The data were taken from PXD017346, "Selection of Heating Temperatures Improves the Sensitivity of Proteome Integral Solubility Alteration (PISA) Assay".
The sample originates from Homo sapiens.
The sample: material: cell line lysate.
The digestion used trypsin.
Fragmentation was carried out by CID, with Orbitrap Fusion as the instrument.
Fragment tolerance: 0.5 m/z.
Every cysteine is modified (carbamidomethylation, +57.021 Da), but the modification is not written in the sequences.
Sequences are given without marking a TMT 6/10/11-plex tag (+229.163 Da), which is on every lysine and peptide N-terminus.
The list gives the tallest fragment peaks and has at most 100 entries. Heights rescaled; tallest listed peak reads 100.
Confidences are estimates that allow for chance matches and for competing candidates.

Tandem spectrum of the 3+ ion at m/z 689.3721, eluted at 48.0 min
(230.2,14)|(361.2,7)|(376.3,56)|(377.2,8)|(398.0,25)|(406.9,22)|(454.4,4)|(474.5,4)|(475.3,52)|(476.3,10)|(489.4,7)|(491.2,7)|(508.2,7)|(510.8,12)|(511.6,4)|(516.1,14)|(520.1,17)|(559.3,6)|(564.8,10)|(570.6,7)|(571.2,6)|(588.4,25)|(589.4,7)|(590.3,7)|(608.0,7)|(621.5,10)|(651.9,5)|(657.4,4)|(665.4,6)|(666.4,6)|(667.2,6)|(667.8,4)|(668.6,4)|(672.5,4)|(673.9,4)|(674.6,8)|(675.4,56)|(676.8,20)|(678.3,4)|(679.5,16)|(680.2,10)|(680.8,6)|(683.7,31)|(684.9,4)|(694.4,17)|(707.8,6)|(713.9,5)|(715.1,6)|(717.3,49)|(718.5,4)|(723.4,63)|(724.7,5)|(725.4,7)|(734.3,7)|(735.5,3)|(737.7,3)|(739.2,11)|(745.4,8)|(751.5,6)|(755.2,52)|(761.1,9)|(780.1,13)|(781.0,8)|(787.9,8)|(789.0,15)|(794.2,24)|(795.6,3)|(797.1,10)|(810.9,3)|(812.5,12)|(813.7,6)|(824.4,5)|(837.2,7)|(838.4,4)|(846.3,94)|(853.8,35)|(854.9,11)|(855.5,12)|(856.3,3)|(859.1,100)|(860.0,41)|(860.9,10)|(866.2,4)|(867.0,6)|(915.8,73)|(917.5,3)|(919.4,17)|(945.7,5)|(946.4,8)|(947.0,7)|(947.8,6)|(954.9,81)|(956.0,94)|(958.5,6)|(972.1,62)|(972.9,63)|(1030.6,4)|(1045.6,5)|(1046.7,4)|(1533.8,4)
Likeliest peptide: none found